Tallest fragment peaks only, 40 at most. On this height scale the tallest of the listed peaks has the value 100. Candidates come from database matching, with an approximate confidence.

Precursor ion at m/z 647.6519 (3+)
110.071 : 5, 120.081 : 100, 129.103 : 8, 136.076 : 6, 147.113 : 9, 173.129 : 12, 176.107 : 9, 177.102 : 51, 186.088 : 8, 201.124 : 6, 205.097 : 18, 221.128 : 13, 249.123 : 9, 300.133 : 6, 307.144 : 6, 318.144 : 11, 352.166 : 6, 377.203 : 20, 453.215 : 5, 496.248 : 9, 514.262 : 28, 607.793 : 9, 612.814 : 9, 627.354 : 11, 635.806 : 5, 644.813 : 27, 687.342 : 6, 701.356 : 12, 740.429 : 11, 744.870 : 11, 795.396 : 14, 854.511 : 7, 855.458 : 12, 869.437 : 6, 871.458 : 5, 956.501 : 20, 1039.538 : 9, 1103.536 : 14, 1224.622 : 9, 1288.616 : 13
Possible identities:
- GFFTSIGQM[+15.9949]TDLIHTEK | 0.99
Modifications: oxidation on M9
Elemental formula: C86H133N21O28S
Precursor mass error: -0.6 ppm
Cleavages seen: 12 of 16
Protein: Prolyl 4-hydroxylase subunit alpha-1 (P4HA1, P13674)
Location: 20-36
Protein's organism: Homo sapiens
Measured neutral mass: 1939.934 Da
Assignments: 110.071 (imm(H)); 120.081 (imm(F)); 129.103 (y(1)-18); 147.113 (y(1)); 173.129 (internal SI-28); 177.102 (a(2)); 186.088 (internal GQ); 201.124 (internal SI); 205.097 (b(2)); 249.123 (y(4)-17^2); 352.166 (b(3)); 377.203 (y(3)); 453.215 (b(4)); 496.248 (y(4)-18); 514.262 (y(4)); 607.793 (y(10)-17^2); 612.814 (y(11)-64^2); 635.806 (y(11)-18^2); 644.813 (y(11)^2); 701.356 (y(12)^2); 740.429 (y(6)); 744.870 (y(13)^2); 795.396 (y(14)^2); 855.458 (y(7)); 956.501 (y(8)); 1039.538 (y(9)-64); 1103.536 (y(9)); 1224.622 (y(11)-64); 1288.616 (y(11))

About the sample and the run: Sample organism: Homo sapiens. Dissociation method: HCD.